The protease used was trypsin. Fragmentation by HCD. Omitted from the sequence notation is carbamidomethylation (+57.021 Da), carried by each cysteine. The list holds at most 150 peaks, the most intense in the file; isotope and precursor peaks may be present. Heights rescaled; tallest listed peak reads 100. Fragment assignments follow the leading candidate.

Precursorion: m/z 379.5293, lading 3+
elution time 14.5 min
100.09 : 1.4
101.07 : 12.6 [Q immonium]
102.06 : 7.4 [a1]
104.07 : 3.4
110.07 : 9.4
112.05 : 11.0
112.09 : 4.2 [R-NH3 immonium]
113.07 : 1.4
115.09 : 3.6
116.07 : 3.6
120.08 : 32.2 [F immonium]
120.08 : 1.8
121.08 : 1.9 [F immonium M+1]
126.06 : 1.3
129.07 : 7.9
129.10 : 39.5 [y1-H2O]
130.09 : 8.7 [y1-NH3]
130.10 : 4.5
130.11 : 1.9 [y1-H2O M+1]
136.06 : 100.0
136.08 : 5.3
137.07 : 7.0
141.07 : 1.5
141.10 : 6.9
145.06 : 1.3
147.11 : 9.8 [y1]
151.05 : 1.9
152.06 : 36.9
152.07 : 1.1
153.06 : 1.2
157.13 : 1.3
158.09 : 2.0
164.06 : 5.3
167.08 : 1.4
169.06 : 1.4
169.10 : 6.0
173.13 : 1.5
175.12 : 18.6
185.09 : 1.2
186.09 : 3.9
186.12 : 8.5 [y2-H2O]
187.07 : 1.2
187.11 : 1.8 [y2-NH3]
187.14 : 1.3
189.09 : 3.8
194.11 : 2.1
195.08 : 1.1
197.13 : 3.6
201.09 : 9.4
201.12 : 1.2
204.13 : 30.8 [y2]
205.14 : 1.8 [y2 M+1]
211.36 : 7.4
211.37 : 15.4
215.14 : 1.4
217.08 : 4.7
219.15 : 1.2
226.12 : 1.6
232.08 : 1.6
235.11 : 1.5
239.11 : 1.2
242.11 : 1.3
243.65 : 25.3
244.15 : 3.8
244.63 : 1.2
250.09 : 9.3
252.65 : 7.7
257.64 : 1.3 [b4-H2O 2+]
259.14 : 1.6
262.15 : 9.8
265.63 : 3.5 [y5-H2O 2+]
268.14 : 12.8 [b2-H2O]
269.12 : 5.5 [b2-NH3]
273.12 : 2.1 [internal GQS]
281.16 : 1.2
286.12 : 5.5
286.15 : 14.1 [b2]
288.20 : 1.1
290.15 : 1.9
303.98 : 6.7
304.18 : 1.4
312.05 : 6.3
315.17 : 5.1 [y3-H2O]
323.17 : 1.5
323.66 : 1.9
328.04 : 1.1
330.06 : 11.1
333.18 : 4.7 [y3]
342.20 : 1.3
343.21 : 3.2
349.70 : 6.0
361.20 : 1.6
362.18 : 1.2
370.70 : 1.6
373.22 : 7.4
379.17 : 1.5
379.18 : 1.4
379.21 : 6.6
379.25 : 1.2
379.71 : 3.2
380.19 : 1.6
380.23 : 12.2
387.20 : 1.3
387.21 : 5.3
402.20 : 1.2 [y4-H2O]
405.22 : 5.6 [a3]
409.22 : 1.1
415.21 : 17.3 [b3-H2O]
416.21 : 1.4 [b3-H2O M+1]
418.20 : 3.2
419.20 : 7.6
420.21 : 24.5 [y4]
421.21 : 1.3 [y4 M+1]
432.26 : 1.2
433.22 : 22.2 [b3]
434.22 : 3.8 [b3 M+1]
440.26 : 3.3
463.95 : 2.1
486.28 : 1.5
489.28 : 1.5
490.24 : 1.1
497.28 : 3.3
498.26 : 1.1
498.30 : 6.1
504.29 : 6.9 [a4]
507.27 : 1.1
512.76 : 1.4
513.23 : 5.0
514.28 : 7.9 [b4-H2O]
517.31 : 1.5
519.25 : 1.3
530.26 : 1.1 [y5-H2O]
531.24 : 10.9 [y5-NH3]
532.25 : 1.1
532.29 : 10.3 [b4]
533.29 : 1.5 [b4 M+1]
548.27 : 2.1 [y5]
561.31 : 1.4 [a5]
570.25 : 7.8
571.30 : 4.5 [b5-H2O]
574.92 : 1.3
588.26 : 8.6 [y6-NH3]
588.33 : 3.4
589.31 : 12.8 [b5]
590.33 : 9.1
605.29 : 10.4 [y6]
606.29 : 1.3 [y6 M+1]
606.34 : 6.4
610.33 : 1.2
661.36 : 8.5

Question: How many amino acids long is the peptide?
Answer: Number of residues: 10.

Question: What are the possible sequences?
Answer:
* ERFVGQSEGK (confidence 99%)

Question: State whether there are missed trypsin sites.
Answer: Cleavage was missed after R2, for a total of 1.

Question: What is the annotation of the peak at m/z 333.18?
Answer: You are looking at y3 at m/z 333.18, which corresponds to the last 3 residues (EGK), charge 1+.

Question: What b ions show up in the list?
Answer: b2, b3, b4 and b5.

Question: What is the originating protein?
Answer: SAFB-like transcription modulator (Sltm, Q8CH25), residues 791 to 800.